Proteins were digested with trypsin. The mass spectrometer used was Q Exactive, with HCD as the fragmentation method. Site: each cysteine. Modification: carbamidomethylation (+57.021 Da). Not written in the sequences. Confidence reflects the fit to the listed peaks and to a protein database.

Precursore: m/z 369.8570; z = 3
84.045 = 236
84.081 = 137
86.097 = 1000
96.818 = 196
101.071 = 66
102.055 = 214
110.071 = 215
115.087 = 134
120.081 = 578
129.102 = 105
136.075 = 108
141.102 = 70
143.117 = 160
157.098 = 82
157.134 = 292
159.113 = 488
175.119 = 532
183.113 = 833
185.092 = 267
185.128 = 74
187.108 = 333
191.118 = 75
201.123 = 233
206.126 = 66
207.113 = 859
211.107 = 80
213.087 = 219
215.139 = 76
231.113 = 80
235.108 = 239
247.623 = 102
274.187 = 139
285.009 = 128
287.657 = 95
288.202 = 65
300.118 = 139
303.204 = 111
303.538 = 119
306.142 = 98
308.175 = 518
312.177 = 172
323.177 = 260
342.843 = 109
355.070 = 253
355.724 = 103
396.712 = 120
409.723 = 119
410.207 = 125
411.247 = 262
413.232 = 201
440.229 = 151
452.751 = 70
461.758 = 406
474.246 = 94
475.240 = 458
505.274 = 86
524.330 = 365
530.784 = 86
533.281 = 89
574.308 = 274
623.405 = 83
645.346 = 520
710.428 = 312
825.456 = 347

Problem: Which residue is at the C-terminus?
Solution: That is arginine (R).

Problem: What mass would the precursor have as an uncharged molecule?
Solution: It is 1106.549 Da, since (m/z − 1.00728) × 3 gives that value.

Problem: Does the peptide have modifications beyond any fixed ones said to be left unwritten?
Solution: None.

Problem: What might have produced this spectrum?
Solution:
  EVSFAVYHR, 0.99

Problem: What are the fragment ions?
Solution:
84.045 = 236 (E-H2O immonium)
84.081 = 137 (?)
86.097 = 1000 (?)
96.818 = 196 (?)
101.071 = 66 (?)
102.055 = 214 (a1)
110.071 = 215 (H immonium)
115.087 = 134 (?)
120.081 = 578 (F immonium)
129.102 = 105 (?)
136.075 = 108 (Y immonium)
141.102 = 70 (?)
143.117 = 160 (?)
157.098 = 82 (?)
157.134 = 292 (?)
159.113 = 488 (?)
175.119 = 532 (y1)
183.113 = 833 (?)
185.092 = 267 (?)
185.128 = 74 (?)
187.108 = 333 (?)
191.118 = 75 (?)
201.123 = 233 (a2)
206.126 = 66 (?)
207.113 = 859 (?)
211.107 = 80 (b2-H2O)
213.087 = 219 (?)
215.139 = 76 (?)
231.113 = 80 (?)
235.108 = 239 (?)
247.623 = 102 (?)
274.187 = 139 (?)
285.009 = 128 (?)
287.657 = 95 (y4++)
288.202 = 65 (?)
300.118 = 139 (?)
303.204 = 111 (?)
303.538 = 119 (?)
306.142 = 98 (int(SFA))
308.175 = 518 (?)
312.177 = 172 (y2)
323.177 = 260 (y5++)
342.843 = 109 (?)
355.070 = 253 (?)
355.724 = 103 (?)
396.712 = 120 (y6++)
409.723 = 119 (?)
410.207 = 125 (?)
411.247 = 262 (?)
413.232 = 201 (?)
440.229 = 151 (y7++)
452.751 = 70 (?)
461.758 = 406 (?)
474.246 = 94 (?)
475.240 = 458 (y3)
505.274 = 86 (?)
524.330 = 365 (?)
530.784 = 86 (?)
533.281 = 89 (?)
574.308 = 274 (y4)
623.405 = 83 (?)
645.346 = 520 (y5)
710.428 = 312 (?)
825.456 = 347 (?)

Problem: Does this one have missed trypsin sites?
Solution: No site was missed.

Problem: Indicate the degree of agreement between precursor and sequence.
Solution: The error is -1.6 ppm, given a calculated m/z of 369.8576.

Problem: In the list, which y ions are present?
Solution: y1, y2, y3, y4, y5, y6 and y7.

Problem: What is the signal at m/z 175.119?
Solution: Peak m/z 175.119 -> y1: the last residue (R), charge 1+.